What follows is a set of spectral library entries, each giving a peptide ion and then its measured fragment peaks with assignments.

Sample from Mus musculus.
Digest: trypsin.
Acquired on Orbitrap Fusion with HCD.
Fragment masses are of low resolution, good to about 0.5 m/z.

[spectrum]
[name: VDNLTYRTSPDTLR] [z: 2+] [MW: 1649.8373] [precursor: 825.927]
│ mass/charge │ I │ annotation │
│ 129.13 │ 0.130 │  │
│ 130.11 │ 0.122 │  │
│ 136.15 │ 0.128 │ Imm-Y │
│ 147.07 │ 0.109 │  │
│ 175.14 │ 0.202 │ y1 │
│ 187.10 │ 0.147 │ a2 │
│ 207.15 │ 0.115 │  │
│ 215.13 │ 0.077 │ b2 │
│ 235.00 │ 0.103 │  │
│ 242.20 │ 0.102 │  │
│ 244.09 │ 0.105 │  │
│ 288.19 │ 0.077 │ y2 │
│ 300.13 │ 0.060 │  │
│ 329.05 │ 0.090 │ b3 │
│ 389.26 │ 0.457 │ y3 │
│ 390.17 │ 0.063 │ y3 13C │
│ 405.08 │ 0.055 │  │
│ 412.25 │ 0.063 │  │
│ 469.13 │ 0.067 │  │
│ 474.28 │ 0.055 │  │
│ 497.65 │ 0.063 │  │
│ 529.53 │ 0.055 │  │
│ 538.21 │ 0.062 │  │
│ 556.24 │ 0.061 │  │
│ 558.26 │ 0.076 │  │
│ 583.56 │ 0.062 │  │
│ 601.33 │ 0.096 │ y5 │
│ 610.71 │ 0.078 │  │
│ 621.77 │ 0.090 │  │
│ 632.17 │ 0.078 │  │
│ 672.22 │ 0.074 │  │
│ 697.29 │ 0.082 │  │
│ 718.92 │ 1.000 │ y12++ │
│ 725.74 │ 0.101 │  │
│ 728.30 │ 0.099 │  │
│ 789.23 │ 0.094 │ y7 │
│ 793.89 │ 0.118 │  │
│ 799.09 │ 0.161 │  │
│ 803.91 │ 0.142 │  │
│ 816.17 │ 0.125 │  │
│ 817.17 │ 0.324 │ precursor-H2O++ │
│ 821.38 │ 0.128 │  │
│ 913.04 │ 0.140 │  │
│ 913.68 │ 0.132 │  │
│ 928.53 │ 0.091 │ y8-NH3 │
│ 934.01 │ 0.140 │  │
│ 935.09 │ 0.125 │  │
│ 940.33 │ 0.093 │  │
│ 1043.95 │ 0.069 │  │
│ 1047.13 │ 0.071 │  │
│ 1048.34 │ 0.064 │  │
│ 1060.03 │ 0.056 │  │
│ 1067.23 │ 0.070 │  │
│ 1079.35 │ 0.071 │  │
│ 1119.77 │ 0.097 │  │
│ 1133.34 │ 0.117 │  │
│ 1138.33 │ 0.072 │  │
│ 1140.67 │ 0.061 │  │
│ 1192.75 │ 0.085 │  │
│ 1193.68 │ 0.067 │  │
│ 1206.51 │ 0.058 │  │
│ 1262.56 │ 0.301 │ b11 │
│ 1263.58 │ 0.181 │ b11 13C │
│ 1477.79 │ 0.061 │  │
Chance of being right: 99%

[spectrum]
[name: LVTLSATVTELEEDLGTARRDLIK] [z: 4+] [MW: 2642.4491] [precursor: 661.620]
│ mass/charge │ I │ annotation │
│ 129.09 │ 0.217 │ y1-H2O │
│ 130.06 │ 0.204 │  │
│ 132.00 │ 0.164 │  │
│ 136.12 │ 0.172 │  │
│ 185.07 │ 0.587 │ a2 │
│ 187.06 │ 0.521 │ y3++ │
│ 213.11 │ 0.358 │ b2 │
│ 215.07 │ 0.207 │  │
│ 242.27 │ 0.120 │  │
│ 243.07 │ 0.164 │ y2-NH3 │
│ 260.12 │ 0.263 │ y2 │
│ 284.21 │ 0.132 │  │
│ 326.17 │ 0.076 │  │
│ 332.24 │ 0.145 │  │
│ 342.14 │ 0.073 │  │
│ 355.14 │ 0.089 │ y3-H2O │
│ 359.19 │ 0.109 │  │
│ 367.25 │ 0.073 │  │
│ 417.10 │ 0.123 │  │
│ 433.82 │ 0.136 │  │
│ 435.25 │ 0.118 │  │
│ 452.45 │ 0.223 │  │
│ 487.92 │ 0.119 │  │
│ 494.14 │ 0.134 │  │
│ 530.30 │ 0.159 │  │
│ 535.31 │ 0.194 │  │
│ 563.09 │ 0.210 │  │
│ 565.66 │ 0.180 │  │
│ 571.85 │ 0.187 │ y10++ │
│ 591.15 │ 0.159 │  │
│ 625.33 │ 0.359 │  │
│ 643.20 │ 1.000 │  │
│ 644.30 │ 0.252 │  │
│ 671.07 │ 0.278 │  │
│ 701.20 │ 0.187 │  │
│ 742.59 │ 0.176 │  │
│ 758.60 │ 0.266 │ y13++ │
│ 768.84 │ 0.240 │  │
│ 786.01 │ 0.151 │  │
│ 795.96 │ 0.143 │  │
│ 814.67 │ 0.212 │  │
│ 815.45 │ 0.152 │  │
│ 846.21 │ 0.237 │  │
│ 847.26 │ 0.236 │  │
│ 870.49 │ 0.156 │  │
│ 879.42 │ 0.243 │ y15++ │
│ 902.78 │ 0.165 │  │
│ 903.63 │ 0.194 │  │
│ 929.62 │ 0.263 │  │
│ 930.49 │ 0.375 │ y16++ │
│ 979.66 │ 0.319 │ y17++ │
│ 980.57 │ 0.256 │  │
│ 1000.25 │ 0.085 │  │
│ 1001.50 │ 0.105 │  │
│ 1030.47 │ 0.284 │ y18++ │
│ 1031.46 │ 0.122 │  │
│ 1035.69 │ 0.094 │  │
│ 1051.06 │ 0.094 │  │
│ 1102.39 │ 0.066 │  │
│ 1109.32 │ 0.749 │ y20++ │
│ 1110.20 │ 0.138 │  │
│ 1135.54 │ 0.067 │  │
│ 1145.69 │ 0.059 │  │
│ 1183.86 │ 0.075 │ b22-H2O++ │
Chance of being right: 99%